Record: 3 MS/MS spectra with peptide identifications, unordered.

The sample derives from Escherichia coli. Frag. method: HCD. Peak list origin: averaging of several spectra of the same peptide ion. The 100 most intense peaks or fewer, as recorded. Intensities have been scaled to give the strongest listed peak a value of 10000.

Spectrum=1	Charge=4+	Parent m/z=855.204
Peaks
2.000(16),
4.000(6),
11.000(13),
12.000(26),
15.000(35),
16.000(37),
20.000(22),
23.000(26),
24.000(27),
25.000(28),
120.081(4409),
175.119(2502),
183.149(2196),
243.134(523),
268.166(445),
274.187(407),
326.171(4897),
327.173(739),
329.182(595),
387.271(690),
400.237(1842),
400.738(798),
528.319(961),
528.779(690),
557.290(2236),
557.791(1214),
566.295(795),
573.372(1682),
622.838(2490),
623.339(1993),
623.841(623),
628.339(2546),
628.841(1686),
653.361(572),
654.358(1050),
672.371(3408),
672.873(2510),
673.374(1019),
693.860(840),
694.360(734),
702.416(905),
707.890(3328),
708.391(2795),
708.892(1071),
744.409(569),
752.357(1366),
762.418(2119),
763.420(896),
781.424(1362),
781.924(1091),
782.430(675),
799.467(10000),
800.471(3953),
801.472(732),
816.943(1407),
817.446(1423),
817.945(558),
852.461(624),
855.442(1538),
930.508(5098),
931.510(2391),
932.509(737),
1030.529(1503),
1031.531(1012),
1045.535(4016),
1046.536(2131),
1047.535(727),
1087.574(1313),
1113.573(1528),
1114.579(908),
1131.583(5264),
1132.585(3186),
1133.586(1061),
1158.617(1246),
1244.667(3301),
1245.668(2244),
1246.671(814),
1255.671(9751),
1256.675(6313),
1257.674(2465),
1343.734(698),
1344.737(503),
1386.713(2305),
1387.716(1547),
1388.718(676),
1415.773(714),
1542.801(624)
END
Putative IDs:
#1 FPIGISFPAGSGLVAFAAATGVMPLDMPESVLVR (95%)
Elemental formula: C158H249N37O43S2
Calculated monoisotopic mass: 3416.7876 Da
Intensity explained: 72%
Bonds covered: 17 of 33
Ions assigned:
- y7, 799.467
- y11, 1255.671
- y11 M+1, 1256.675
- b12, 1131.583
- b9, 930.508
- PLD internal, 326.171
- imm. F, 120.081
- y9, 1045.535
- y7 M+1, 800.471
- b13, 1244.667
- b12 M+1, 1132.585
- y11(2+), 628.339
- y1, 175.119
- y11 M+2, 1257.674
- b9 M+1, 931.510
- y12, 1386.713
- b13 M+1, 1245.668
- y9 M+1, 1046.536
- b7, 762.418
- y7(2+), 400.237
- y11(2+) M+1, 628.841
- y5, 573.372
- y12 M+1, 1387.716
- b12-18, 1113.573
- y21(2+), 1087.574
- y10, 1158.617
- b12 M+2, 1133.586
- b5, 528.319
- b12-18 M+1, 1114.579
- y6, 702.416
- b7 M+1, 763.420
- y12(2+), 693.860
- b13 M+2, 1246.671
- y7(2+) M+1, 400.738
- PLD internal M+1, 327.173
- b9 M+2, 932.509
- y12(2+) M+1, 694.360
- y7 M+2, 801.472
- y9 M+2, 1047.535
- b14, 1343.734
- y3, 387.271
- y12 M+2, 1388.718
- y14, 1542.801
- ATGV internal, 329.182
- b7-18, 744.409
- b14 M+1, 1344.737
- PIG internal, 268.166
- y2, 274.187

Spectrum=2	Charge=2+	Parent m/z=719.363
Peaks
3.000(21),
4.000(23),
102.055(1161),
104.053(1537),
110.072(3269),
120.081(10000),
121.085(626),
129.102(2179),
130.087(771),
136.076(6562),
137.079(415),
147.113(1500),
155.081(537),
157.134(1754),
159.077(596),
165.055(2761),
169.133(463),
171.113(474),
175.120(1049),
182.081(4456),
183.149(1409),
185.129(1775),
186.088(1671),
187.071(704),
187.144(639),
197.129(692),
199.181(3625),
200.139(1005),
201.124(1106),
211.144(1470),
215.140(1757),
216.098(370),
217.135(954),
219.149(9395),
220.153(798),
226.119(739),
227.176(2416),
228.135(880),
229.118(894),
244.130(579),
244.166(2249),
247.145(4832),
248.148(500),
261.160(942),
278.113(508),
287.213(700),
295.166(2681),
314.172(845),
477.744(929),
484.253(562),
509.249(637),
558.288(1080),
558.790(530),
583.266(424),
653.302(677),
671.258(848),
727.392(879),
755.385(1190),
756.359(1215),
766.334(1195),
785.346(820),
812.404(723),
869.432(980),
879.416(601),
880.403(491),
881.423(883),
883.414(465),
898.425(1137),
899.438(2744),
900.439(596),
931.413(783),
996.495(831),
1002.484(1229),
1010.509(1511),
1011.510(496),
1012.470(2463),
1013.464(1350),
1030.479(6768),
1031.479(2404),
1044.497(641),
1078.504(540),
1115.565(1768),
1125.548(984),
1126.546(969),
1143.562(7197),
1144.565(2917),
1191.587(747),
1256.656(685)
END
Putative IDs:
#1 FVLSNGHGSMLIY (99%)
Elemental formula: C66H100N16O18S
Calculated monoisotopic mass: 1436.7122 Da
Intensity explained: 64%
Bonds covered: 8 of 12
Ions assigned:
- imm. F, 120.081
- a2, 219.149
- b11, 1143.562
- b10, 1030.479
- imm. Y, 136.076
- b2, 247.145
- y1, 182.081
- LI-28 internal, 199.181
- imm. H, 110.072
- b11 M+1, 1144.565
- b9, 899.438
- y2, 295.166
- b10-18, 1012.470
- LI internal, 227.176
- b10 M+1, 1031.479
- a11, 1115.565
- imm. M, 104.053
- b10-18 M+1, 1013.464
- a10, 1002.484
- b7, 755.385
- LS internal, 201.124
- b11-18, 1125.548
- b11-18 M+1, 1126.546
- b9-18, 881.423
- a7, 727.392
- a2 M+1, 220.153
- y11, 1191.587
- b8, 812.404
- b12, 1256.656
- imm. F M+1, 121.085
- b9 M+1, 900.439
- y10, 1078.504
- b2 M+1, 248.148
- imm. Y M+1, 137.079

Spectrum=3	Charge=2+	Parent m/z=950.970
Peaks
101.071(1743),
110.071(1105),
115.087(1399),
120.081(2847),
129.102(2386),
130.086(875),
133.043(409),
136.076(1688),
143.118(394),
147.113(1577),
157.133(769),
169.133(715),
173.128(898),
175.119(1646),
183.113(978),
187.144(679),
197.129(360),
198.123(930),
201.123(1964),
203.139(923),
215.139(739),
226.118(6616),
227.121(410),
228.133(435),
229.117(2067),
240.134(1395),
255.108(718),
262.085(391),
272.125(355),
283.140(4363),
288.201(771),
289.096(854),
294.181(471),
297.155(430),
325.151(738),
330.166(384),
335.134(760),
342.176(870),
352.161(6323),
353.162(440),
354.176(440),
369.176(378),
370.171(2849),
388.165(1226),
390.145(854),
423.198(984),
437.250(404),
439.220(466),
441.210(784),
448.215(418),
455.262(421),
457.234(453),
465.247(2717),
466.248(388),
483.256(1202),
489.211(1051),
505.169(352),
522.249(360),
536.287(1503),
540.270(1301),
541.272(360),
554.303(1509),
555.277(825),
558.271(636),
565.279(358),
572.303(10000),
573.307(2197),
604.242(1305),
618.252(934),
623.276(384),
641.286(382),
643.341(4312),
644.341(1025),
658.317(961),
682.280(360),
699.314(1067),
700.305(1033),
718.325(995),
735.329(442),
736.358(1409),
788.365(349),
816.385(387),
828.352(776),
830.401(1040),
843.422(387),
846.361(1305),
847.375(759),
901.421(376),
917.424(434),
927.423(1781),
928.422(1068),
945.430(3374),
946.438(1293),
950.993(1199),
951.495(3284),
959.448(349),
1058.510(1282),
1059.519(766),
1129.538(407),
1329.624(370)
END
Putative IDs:
#1 EVLDTC(cam)QVIAEAPQGSIA (99%)
Elemental formula: C80H133N21O30S
Calculated monoisotopic mass: 1899.9248 Da
Intensity explained: 48%
Bonds covered: 10 of 17
Ions assigned:
- y6, 572.303
- PQG internal, 283.140
- y7, 643.341
- b8, 945.430
- PQGS internal, 370.171
- y6 M+1, 573.307
- b2, 229.117
- a2, 201.123
- b8-18, 927.423
- imm. Q, 101.071
- y6-18, 554.303
- b7, 846.361
- b5-18, 540.270
- b8 M+1, 946.438
- b9, 1058.510
- C(cam)QV internal, 388.165
- PQGSI internal, 483.256
- b8-18 M+1, 928.422
- TC(cam)QV internal, 489.211
- b6-18, 700.305
- y7 M+1, 644.341
- y2, 203.139
- TC(cam)Q internal, 390.145
- y6-17, 555.277
- b7-18, 828.352
- b9 M+1, 1059.519
- b7 M+1, 847.375
- b5, 558.271
- b4-18, 439.220
- b4, 457.234
- APQG internal, 354.176
- a8, 917.424
- APQ internal, 297.155
- imm. C(cam), 133.043
- b10, 1129.538
- y9, 843.422
- LDT internal, 330.166
- AEAP internal, 369.176
- b12, 1329.624
- b5-18 M+1, 541.272
- AEA internal, 272.125
- DTC(cam)Q internal, 505.169